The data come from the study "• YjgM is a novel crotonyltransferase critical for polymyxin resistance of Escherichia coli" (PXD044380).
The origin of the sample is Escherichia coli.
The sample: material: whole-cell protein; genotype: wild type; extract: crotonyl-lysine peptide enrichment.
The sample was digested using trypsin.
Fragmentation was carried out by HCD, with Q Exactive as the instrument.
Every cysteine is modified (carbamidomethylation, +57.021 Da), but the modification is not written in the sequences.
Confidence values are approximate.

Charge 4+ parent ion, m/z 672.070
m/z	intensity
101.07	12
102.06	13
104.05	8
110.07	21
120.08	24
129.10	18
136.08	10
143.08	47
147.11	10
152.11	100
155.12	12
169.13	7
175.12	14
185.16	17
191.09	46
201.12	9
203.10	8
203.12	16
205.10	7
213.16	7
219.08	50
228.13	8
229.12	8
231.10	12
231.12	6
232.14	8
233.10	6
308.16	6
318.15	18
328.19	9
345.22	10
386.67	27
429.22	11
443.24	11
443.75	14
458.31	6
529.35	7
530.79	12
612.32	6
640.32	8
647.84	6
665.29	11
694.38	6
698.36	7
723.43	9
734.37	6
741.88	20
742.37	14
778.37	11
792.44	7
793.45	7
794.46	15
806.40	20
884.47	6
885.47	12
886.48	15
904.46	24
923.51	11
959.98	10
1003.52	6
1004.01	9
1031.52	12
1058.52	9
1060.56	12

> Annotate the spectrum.
175.12 y1, 232.14 y2, 345.22 y3, 458.31 y4, 529.35 y5, 723.43 y7, 794.46 y8, 923.51 y9, 1060.56 y10, 530.79 y10++, 612.32 y11++, 647.84 y12++, 698.36 y13++, 741.88 y14++, 806.40 y15++, 904.46 y16++, 1004.01 y18++, 219.08 b2, 318.15 b3, 959.98 y17-NH3++, 191.09 a2, 101.07 Q immonium, 102.06 E immonium, 104.05 M immonium, 110.07 H immonium, 136.08 Y immonium

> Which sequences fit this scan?
SMVMTEAQK[Crotonyl]ESTAYHEAGHAIIGR - highly likely

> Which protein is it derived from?
ATP-dependent zinc metalloprotease FtsH (ftsH, Q8X9L0), residues 400 to 423.